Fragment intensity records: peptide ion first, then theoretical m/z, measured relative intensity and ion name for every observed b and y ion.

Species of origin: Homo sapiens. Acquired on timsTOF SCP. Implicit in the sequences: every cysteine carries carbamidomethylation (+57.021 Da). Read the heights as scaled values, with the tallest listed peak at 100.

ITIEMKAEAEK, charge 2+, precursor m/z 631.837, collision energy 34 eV
pk 215.139 70.2 (b2); pk 276.155 45.8 (y2); pk 347.193 29.2 (y3); pk 457.266 70.8 (b4); pk 476.235 44.7 (y4)
pk 547.272 51.8 (y5); pk 588.306 37.5 (b5); pk 675.367 100.0 (y6); pk 716.401 54.8 (b6); pk 806.408 39.3 (y7)
pk 916.481 48.8 (b8); pk 935.450 35.1 (y8); pk 1048.534 49.4 (y9)

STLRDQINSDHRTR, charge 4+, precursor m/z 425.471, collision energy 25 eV
pk 276.167 29.6 (y2); pk 285.167 100.0 (y4^2+); pk 342.680 33.2 (y5^2+); pk 351.182 41.5 (b6^2+); pk 386.196 80.3 (y6^2+)
pk 443.218 93.4 (y7^2+); pk 499.760 55.6 (y8^2+); pk 508.262 32.2 (b9^2+); pk 563.789 69.4 (y9^2+); pk 569.327 12.8 (y4)
pk 573.299 40.8 (b5); pk 701.358 29.6 (b6); pk 814.442 14.1 (b7)

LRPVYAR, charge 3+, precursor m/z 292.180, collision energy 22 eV
pk 246.156 30.1 (y2); pk 270.192 20.3 (b2); pk 381.224 100.0 (y6^2+); pk 409.219 81.9 (y3); pk 466.314 69.2 (b4)
pk 508.288 62.4 (y4); pk 605.341 92.5 (y5)

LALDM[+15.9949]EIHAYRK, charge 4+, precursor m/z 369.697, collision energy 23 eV
pk 303.214 51.0 (y2); pk 337.690 65.6 (y5^2+); pk 394.232 58.6 (y6^2+); pk 537.314 53.5 (y4); pk 589.785 72.0 (y9^2+)
pk 646.327 100.0 (y10^2+); pk 674.373 93.7 (y5); pk 787.457 31.2 (y6); pk 916.500 58.0 (y7)

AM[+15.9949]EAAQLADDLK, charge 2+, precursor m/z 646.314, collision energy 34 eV
pk 348.122 64.5 (b3); pk 375.224 73.1 (y3); pk 419.159 65.8 (b4); pk 490.197 60.4 (b5); pk 490.251 66.5 (y4)
pk 561.288 79.9 (y5); pk 618.255 63.1 (b6); pk 674.372 68.5 (y6); pk 731.339 54.3 (b7); pk 802.430 58.4 (y7)
pk 873.468 100.0 (y8); pk 944.505 28.9 (y9); pk 1032.430 26.2 (b10); pk 1073.547 30.9 (y10)

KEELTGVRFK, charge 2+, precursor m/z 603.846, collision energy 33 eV
pk 500.271 90.4 (b4); pk 606.372 45.8 (y5); pk 707.420 98.8 (y6); pk 820.504 53.0 (y7); pk 949.547 73.5 (y8)
pk 1078.589 100.0 (y9)